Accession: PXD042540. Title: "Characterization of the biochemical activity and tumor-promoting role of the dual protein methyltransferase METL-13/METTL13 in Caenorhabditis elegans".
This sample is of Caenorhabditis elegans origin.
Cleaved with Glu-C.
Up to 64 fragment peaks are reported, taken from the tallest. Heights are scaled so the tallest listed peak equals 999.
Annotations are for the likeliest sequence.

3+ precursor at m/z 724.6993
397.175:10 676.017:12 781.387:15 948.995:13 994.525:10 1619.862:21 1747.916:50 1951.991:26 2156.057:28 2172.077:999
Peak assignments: 1619.862: y14+ | 1747.916: y16+ +GA | 1951.991: y18+ +GF | 2172.077: precursor+
Best hit: YGGFGAVNGKVEPDIRINHE, probability 60%